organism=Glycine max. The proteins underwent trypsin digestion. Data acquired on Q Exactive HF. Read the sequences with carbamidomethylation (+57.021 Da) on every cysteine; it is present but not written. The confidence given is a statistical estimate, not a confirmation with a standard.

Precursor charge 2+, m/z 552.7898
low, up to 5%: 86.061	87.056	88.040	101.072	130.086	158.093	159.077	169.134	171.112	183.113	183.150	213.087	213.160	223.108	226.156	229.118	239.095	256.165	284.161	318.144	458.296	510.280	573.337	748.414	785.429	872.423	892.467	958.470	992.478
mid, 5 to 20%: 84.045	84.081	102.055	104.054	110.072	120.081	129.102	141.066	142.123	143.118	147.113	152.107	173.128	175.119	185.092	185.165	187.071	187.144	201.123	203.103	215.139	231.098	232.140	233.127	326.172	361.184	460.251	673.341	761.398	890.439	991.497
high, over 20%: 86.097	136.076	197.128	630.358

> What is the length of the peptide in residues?
Residues: 10.

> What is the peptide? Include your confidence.
LTEMGLVEGR
Reliability: 99%

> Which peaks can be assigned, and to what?
imm E-18 84.05, imm L/I 86.10, imm E 102.06, imm M 104.05, GL-28 internal 143.12, y1-17 158.09, EG-28 internal 159.08, GL internal 171.11, y1 175.12, LV-28 internal 185.17, EG internal 187.07, a2 187.14, b2-18 197.13, VE-28 internal 201.12, TE-28 internal 203.10, TE-18 internal 213.09, LV internal 213.16, b2 215.14, VE internal 229.12, TE internal 231.10, y2 232.14, b3-18 326.17, y3 361.18, y4 460.25, y5 573.34, y6 630.36, y7 761.40, y8-18 872.42, y8 890.44, y9 991.50

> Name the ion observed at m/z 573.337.
mz=573.337; ion=y5; description=the last 5 residues (LVEGR), charge 1+